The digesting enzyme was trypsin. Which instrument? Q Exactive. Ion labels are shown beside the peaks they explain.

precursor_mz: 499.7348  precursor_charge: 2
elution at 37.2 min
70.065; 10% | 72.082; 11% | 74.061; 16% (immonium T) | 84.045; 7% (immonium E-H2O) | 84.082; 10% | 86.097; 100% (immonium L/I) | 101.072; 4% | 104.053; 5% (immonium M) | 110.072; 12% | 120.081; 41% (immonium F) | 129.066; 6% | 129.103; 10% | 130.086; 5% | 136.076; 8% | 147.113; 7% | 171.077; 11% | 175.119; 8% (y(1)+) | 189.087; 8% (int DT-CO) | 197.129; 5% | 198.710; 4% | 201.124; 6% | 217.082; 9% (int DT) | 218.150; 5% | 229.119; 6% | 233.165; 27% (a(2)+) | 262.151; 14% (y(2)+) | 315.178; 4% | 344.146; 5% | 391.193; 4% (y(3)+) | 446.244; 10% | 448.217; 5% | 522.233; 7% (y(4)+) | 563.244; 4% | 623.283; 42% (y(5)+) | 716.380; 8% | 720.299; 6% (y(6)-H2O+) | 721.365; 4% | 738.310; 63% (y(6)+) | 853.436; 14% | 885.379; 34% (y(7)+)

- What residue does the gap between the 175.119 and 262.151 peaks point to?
  Observed difference: 87.032. Matching residue: serine (S). Residue mass: 87.032.

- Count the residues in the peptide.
  Residues: 8.

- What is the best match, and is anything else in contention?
  IFDTMESR (99%)

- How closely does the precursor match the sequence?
  The expected m/z is 499.7342, making the error +1.2 ppm.

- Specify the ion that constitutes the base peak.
  It is immonium L/I at m/z 86.097: the immonium ion of leucine or isoleucine.

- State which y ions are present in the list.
  y1, y2, y3, y4, y5, y6 and y7.